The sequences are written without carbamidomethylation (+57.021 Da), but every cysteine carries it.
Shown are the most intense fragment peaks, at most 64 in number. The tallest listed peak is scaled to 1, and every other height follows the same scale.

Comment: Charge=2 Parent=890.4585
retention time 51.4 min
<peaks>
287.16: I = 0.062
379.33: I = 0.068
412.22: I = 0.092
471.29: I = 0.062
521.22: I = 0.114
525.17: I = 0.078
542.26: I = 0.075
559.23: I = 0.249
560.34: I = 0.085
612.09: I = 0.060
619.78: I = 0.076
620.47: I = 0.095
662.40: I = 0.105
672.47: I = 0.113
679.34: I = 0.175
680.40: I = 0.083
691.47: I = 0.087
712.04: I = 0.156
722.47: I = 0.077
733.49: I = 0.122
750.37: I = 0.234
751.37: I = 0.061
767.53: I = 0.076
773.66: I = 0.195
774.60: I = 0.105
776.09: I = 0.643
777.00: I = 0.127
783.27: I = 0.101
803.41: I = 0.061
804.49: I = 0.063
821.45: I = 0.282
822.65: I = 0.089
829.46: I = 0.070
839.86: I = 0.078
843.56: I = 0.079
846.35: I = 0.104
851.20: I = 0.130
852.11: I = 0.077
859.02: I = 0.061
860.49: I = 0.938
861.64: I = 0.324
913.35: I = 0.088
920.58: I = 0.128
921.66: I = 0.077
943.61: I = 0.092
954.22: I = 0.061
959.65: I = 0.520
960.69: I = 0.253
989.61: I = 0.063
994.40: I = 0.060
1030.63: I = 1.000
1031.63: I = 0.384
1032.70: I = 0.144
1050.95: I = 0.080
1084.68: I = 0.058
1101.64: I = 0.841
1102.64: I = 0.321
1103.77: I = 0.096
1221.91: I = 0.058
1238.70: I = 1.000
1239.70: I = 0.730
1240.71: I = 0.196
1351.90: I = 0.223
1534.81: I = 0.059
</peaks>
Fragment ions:
559.23	y5
672.47	y6
773.66	y7
860.49	y8
959.65	y9
1030.63	y10
1101.64	y11
1238.70	y12
619.78	y12^2
1351.90	y13
712.04	y14^2
776.09	y16^2
287.16	b3
542.26	b6
679.34	b7
750.37	b8
821.45	b9
920.58	b10
1534.81	b16
843.56	y8-NH3
1084.68	y11-NH3
412.22	b5-NH3
525.17	b6-NH3
662.40	b7-NH3
733.49	b8-NH3
803.41	b9-H2O
804.49	b9-NH3
989.61	b11-H2O
722.47	a8
560.34	y5+i
680.40	b7+i
751.37	b8+i
774.60	y7+i
861.64	y8+i
921.66	b10+i
960.69	y9+i
1031.63	y10+i
1102.64	y11+i
1239.70	y12+i
ID: NDGAAIHAAVSTIAQNAR 99%
Formula: C73H122N26O26; Calculated monoisotopic mass: 1778.9024 Da; Mass error: +0.0 ppm; Bonds covered: 13 of 17; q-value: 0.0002; Protein match: NADH-ubiquinone oxidoreductase 75 kDa subunit, mitochondrial (NDUFS1, A0A8V1AA37); Organism: Gallus gallus; Neutral mass: 1778.902 Da; Order not fixed by the main ion series: N1-D2, A14-N16, A17-R18

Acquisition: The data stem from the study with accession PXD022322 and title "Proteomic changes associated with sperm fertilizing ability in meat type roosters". Sample: Gallus gallus. Sample conditions: material: spermatozoa. Peptides were generated by digestion with trypsin. The instrument was LTQ Orbitrap Velos. MS2 resolution: low (0.5 m/z tolerance).